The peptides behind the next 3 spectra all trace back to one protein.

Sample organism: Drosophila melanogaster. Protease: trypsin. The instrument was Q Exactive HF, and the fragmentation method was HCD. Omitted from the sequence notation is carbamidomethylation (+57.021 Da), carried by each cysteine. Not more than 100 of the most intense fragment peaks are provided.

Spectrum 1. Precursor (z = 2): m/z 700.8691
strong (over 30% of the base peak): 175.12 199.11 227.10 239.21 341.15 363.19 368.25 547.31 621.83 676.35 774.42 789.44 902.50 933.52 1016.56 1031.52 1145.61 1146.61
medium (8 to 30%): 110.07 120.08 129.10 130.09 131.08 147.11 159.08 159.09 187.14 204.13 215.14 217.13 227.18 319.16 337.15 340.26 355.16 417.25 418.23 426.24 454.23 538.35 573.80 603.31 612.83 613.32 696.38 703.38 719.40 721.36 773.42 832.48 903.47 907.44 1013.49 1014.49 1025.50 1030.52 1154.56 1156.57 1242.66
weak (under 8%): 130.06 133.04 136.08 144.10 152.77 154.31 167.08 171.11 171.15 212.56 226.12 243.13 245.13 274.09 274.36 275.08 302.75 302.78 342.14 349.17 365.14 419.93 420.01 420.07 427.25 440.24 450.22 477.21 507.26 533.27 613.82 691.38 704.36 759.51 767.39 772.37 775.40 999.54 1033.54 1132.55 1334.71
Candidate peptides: {"ASPENILEALSEK": "very high"}
Explained peaks: 147.11 (y1), 363.19 (y3), 547.31 (y5), 676.35 (y6), 789.44 (y7), 1016.56 (y9), 1145.61 (y10), 1242.66 (y11), 621.83 (y11^2+), 159.08 (b2), 129.10 (y1-H2O), 130.09 (y1-NH3), 999.54 (y9-NH3), 612.83 (y11-H2O^2+), 613.32 (y11-NH3^2+), 907.44 (b9-H2O), 131.08 (a2), 341.15 (int. PEN), 454.23 (int. PENI), 1146.61 (y10 M+1)

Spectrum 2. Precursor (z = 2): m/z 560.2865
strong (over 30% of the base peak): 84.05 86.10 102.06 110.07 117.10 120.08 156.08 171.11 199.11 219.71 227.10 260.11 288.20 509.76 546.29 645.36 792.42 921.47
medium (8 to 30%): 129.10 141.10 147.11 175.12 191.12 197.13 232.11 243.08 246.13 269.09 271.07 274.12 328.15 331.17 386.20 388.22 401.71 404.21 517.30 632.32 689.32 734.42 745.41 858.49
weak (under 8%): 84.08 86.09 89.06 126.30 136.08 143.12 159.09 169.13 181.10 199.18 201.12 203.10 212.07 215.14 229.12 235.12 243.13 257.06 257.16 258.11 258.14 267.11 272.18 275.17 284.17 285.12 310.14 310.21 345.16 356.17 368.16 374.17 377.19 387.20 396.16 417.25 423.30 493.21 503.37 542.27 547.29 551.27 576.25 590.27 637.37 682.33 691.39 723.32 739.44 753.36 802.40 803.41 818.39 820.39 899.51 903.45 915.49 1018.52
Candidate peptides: {"TPEFVEELR": "very high"}
Explained peaks: 175.12 (y1), 288.20 (y2), 417.25 (y3), 546.29 (y4), 645.36 (y5), 792.42 (y6), 921.47 (y7), 1018.52 (y8), 509.76 (y8^2+), 199.11 (b2), 328.15 (b3), 903.45 (y7-H2O), 181.10 (b2-H2O), 310.14 (b3-H2O), 171.11 (a2), 374.17 (int. PEF), 84.05 (Imm-E-H2O), 86.10 (Imm-L/I), 102.06 (Imm-E), 120.08 (Imm-F)

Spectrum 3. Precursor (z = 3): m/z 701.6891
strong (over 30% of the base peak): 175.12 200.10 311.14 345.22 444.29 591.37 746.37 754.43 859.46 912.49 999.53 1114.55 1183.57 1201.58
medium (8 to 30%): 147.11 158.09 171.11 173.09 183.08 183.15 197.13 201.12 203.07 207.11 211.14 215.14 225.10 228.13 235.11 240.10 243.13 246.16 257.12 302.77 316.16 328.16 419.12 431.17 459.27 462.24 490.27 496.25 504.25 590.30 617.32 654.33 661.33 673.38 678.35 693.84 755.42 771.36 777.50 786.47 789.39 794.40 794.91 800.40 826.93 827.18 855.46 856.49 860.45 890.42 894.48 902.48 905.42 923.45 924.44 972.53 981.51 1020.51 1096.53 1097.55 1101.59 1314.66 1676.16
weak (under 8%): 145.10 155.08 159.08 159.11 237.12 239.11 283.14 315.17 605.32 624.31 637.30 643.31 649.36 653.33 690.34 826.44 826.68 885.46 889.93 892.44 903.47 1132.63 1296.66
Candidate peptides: {"FSVQQAQISDSGTYFVVAR": "very high"}
Explained peaks: 175.12 (y1), 246.16 (y2), 345.22 (y3), 444.29 (y4), 591.37 (y5), 754.43 (y6), 855.46 (y7), 912.49 (y8), 999.53 (y9), 1114.55 (y10), 1201.58 (y11), 1314.66 (y12), 885.46 (y16^2+), 235.11 (b2), 462.24 (b4), 590.30 (b5), 661.33 (b6), 789.39 (b7), 902.48 (b8), 158.09 (y1-NH3), 894.48 (y8-H2O), 981.51 (y9-H2O), 1096.53 (y10-H2O), 1183.57 (y11-H2O), 1296.66 (y12-H2O), 316.16 (b3-H2O), 643.31 (b6-H2O), 207.11 (a2), 159.08 (int. GT), 171.11 (int. VA), 200.10 (int. QA), 201.12 (int. IS), 203.07 (int. SD), 228.13 (int. VQ), 257.12 (int. QQ), 283.14 (int. YF-CO), 311.14 (int. YF), 315.17 (int. SVQ), 328.16 (int. QQA)

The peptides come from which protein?
Stretchin-Mlck, isoform U (Strn-Mlck, A0A0B4KG35).